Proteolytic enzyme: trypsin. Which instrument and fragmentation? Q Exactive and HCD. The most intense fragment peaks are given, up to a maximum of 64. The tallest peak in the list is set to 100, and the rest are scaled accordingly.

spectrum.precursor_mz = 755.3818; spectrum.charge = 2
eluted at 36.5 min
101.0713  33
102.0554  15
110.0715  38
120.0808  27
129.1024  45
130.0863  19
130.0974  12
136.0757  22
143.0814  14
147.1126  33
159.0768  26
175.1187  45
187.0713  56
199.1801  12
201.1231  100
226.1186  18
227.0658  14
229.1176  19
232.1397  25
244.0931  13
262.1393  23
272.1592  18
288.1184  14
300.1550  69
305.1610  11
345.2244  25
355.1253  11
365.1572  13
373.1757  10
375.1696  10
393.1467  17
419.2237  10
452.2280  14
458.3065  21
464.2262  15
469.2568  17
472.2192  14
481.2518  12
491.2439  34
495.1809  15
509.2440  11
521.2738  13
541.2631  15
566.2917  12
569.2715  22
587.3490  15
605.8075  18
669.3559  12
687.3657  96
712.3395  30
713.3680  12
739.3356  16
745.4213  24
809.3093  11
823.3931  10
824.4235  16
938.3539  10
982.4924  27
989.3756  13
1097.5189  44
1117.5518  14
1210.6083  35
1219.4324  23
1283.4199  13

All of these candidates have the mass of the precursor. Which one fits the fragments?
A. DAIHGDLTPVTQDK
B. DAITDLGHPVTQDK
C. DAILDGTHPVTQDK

Answer: C

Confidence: 99%
Assigned peaks: 101.07: immonium Q; 110.07: immonium H; 129.10: y1-H2O; 130.09: y1-NH3; 147.11: y1; 159.08: a2; 187.07: b2; 262.14: y2; 272.16: a3; 300.16: b3; 373.18: y3-NH3; 491.24: y4; 541.26: internal PVTQD; 605.81: y11++; 669.36: y6-H2O; 687.37: y6; 823.39: b8; 824.42: y7; 982.49: y9; 1097.52: y10; 1210.61: y11